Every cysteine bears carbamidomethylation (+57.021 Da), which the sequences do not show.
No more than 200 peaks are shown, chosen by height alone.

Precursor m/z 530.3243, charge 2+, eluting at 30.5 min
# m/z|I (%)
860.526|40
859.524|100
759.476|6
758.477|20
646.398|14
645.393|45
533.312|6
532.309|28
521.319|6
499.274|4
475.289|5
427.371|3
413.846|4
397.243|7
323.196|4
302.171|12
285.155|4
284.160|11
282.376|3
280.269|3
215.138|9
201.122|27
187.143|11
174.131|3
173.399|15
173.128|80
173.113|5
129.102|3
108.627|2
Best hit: TVTLIGNLTK (high)
Molecular formula: C47H86N12O15
Error: +0.5 ppm
Backbone bonds with an ion: 5 of 9
Observed mass: 1058.634 Da
Cleavage: one end was not made by the enzyme
Stretches of unproven order: T1-V2, N7-K10
Peak identities: 475.289 y4, 532.309 y5, 645.393 y6, 323.196 y6++, 758.477 y7, 859.524 y8, 201.122 b2, 302.171 b3, 129.102 y1-H2O, 284.160 b3-H2O, 397.243 b4-H2O, 173.128 a2, 521.319 precursor-H2O++, 187.143 int. TL-CO, 215.138 int. TL, 285.155 int. IGN, 174.131 a2 iso1, 533.312 y5 iso1, 646.398 y6 iso1, 759.476 y7 iso1, 860.526 y8 iso1

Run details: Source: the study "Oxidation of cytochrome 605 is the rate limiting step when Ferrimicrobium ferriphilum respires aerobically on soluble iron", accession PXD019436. The sample is from Ferrimicrobium acidiphilum DSM 19497. Recorded for this sample: run type: fraction series; strain: DSM 19497; material: cells; fraction: basic reverse phase fraction 12. Proteins were proteolysed with trypsin. Spectra from Orbitrap Fusion, fragmentation method HCD.